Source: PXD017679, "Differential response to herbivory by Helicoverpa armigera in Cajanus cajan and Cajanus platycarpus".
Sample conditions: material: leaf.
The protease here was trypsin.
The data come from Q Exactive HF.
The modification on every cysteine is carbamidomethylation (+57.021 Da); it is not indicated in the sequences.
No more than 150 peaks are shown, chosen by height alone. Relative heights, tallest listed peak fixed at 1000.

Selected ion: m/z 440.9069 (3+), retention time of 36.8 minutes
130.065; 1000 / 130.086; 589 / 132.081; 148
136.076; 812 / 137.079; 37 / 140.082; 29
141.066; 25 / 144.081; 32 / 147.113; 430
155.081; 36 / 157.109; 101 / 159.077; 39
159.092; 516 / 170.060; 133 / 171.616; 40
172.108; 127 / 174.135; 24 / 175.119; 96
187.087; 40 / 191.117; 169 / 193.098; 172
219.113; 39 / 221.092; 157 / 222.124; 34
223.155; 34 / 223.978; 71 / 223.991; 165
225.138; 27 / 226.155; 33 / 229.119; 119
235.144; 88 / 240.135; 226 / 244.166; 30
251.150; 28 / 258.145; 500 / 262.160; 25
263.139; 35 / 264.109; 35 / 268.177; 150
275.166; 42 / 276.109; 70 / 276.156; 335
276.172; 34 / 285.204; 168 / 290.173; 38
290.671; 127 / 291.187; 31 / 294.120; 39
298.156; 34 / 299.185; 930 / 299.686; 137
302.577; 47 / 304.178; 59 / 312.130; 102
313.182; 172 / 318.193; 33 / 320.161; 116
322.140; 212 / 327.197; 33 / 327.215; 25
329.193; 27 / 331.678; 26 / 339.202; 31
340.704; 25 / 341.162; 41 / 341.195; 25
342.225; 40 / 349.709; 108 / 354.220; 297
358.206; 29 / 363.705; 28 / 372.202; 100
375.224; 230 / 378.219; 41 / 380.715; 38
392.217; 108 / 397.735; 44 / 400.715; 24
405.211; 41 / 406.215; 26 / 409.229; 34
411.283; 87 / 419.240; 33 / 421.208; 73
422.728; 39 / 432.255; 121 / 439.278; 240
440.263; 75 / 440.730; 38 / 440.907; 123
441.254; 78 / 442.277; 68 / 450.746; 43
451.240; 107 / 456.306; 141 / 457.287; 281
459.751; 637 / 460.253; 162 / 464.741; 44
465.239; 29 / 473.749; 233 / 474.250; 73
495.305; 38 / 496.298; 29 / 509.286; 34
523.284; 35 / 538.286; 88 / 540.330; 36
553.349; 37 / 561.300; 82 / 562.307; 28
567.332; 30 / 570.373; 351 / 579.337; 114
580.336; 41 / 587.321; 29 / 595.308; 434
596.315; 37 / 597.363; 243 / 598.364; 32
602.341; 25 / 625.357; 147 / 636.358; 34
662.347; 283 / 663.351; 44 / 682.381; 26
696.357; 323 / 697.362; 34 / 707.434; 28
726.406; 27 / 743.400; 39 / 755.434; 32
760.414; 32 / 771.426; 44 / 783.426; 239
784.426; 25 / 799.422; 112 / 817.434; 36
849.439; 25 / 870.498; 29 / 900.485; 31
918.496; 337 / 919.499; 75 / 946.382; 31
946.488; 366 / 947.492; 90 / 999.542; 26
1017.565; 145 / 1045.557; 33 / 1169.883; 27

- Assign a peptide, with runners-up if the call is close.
  RKPGWTGYVEK
ID confidence: 99%

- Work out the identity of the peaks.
  136.076 [imm Y]; 130.086 [y1-NH3]; 159.092 [imm W]; 258.145 [y2-H2O]; 595.308 [y5]; 147.113 [y1]; 946.488 [b8]; 918.496 [a8]; 276.156 [y2]; 696.357 [y6]; 597.363 [a5]; 439.278 [b4]; 783.426 [b7]; 473.749 [b8(2+)]; 375.224 [y3]; 322.140 [int TGY]; 193.098 [int GY-CO]; 313.182 [b5(2+)]; 285.204 [b2]; 221.092 [int GY]; 268.177 [b2-NH3]; 625.357 [b5]; 1017.565 [a9]; 440.907 [precursor(3+)]; 229.119 [int VE]; 320.161 [int GYV]; 392.217 [b7(2+)]; 947.492 [b8 isotope]; 538.286 [y4]; 235.144 [int YV-CO]; 411.283 [a4]; 919.499 [a8 isotope]; 421.208 [int TGYV]; 474.250 [b8(2+) isotope]; 304.178 [b5-H2O(2+)]; 464.741 [b8-H2O(2+)]; 341.162 [int PGW]; 159.077 [int TG]; 137.079 [imm Y isotope]; 596.315 [y5 isotope]; 155.081 [int PG]; 263.139 [int YV]; 523.284 [b9(2+)]; 697.362 [y6 isotope]; 298.156 [y5(2+)]; 226.155 [int KP]; 1045.557 [b9]; 755.434 [a7]; 598.364 [a5 isotope]; 465.239 [b8-H2O(2+) isotope]; 363.705 [b6(2+)]; 726.406 [b6]; 141.066 [int TG-H2O]; 784.426 [b7 isotope]

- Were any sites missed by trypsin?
  Missed sites: 1, after R1.

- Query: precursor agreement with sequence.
  Theoretical m/z = 440.9068, thus error = +0.2 ppm.

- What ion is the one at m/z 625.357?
  The ion b5 gives the peak at m/z 625.357; it corresponds to the first 5 residues (RKPGW), charge 1+.